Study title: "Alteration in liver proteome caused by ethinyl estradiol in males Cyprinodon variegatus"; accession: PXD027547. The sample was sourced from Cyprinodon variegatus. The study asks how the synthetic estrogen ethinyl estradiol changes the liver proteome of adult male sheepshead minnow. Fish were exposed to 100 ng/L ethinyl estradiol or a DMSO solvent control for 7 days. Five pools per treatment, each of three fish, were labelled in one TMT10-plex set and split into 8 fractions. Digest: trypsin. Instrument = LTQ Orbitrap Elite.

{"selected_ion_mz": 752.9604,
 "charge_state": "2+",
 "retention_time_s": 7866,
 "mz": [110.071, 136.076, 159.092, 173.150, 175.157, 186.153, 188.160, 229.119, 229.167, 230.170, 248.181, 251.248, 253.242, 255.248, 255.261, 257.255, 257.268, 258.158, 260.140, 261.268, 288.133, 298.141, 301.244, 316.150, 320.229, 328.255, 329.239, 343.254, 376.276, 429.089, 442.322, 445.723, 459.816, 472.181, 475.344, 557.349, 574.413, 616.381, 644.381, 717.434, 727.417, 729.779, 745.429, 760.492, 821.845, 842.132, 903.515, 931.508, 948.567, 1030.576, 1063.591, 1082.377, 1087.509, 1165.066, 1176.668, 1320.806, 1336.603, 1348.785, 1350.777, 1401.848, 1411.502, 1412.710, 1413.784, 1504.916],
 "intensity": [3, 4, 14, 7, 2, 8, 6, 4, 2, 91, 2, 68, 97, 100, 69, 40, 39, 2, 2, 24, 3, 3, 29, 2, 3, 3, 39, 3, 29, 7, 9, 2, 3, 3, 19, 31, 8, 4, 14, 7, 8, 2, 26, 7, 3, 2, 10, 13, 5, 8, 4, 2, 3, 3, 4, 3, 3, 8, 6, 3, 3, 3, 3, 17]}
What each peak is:
ion	m/z
y1 +K(+229.16)	376.276
y2 +V	475.344
y3 +V	574.413
y4 +W	760.492
y6 +ST	948.567
y7 +D	1063.591
b1 +(+229.16)-V	329.239
b2 +I	442.322
b3 +D	557.349
b4 +S	644.381
b5 +T	745.429
b6 +W	931.508
b7 +V	1030.576
b5-H2O	727.417
a1	301.244
a5	717.434
a6	903.515
prec	1504.916
internal-IDS-H2O	298.141
internal-IDS	316.150
imm. W	159.092
intact tag	230.170
Likeliest peptide: (+229.16)-VIDSTWVVK(+229.16)
Estimated confidence: secure, 99%
Modifications: a TMT 6/10/11-plex tag on the N-terminus and a TMT 6/10/11-plex tag on K9 | Chemical formula: C65[13C]8H119N13[15N]2O18 | Calculated monoisotopic mass: 1503.9067 Da | Precursor mass error: -0.3 ppm | Backbone bonds with an ion: 8 of 8 | Observed mass: 1503.906 Da | Residues whose order the peaks leave open: none